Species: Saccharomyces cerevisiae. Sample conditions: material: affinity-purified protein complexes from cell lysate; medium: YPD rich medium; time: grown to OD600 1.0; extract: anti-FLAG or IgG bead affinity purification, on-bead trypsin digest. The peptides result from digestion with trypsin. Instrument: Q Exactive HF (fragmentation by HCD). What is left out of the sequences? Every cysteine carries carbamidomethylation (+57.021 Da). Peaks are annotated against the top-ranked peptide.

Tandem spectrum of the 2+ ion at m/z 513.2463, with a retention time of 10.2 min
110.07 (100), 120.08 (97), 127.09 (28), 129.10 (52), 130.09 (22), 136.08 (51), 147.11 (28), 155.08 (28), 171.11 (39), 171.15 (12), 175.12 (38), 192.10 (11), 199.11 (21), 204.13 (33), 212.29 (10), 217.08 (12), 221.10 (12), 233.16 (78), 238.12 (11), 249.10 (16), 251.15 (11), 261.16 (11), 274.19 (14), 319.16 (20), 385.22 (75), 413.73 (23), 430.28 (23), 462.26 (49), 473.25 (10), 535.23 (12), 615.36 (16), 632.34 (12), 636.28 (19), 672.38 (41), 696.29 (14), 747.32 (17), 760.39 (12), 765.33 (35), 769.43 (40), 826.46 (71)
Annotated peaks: 147.11 -> y1 +K | 204.13 -> y2 +G | 319.16 -> y3 +D | 535.23 -> y5 +SE | 636.28 -> y6 +T | 765.33 -> y7 +E | 261.16 -> b2 +FI | 129.10 -> y1-18 | 130.09 -> y1-17 | 747.32 -> y7-18 | 233.16 -> a2 | 120.08 -> imm F
Peptide matches:
1. FIETSEDGK [90%]
Modified residues: none | Calculated mass: 1024.4713 Da | Mass error: +6.6 ppm | From protein: Ribonucleoside-diphosphate reductase large chain 1 (RNR1, P21524) | Organism: Saccharomyces cerevisiae | Cleavage: one end was not made by the enzyme | Residues whose order the peaks leave open: F1-I2, S5-E6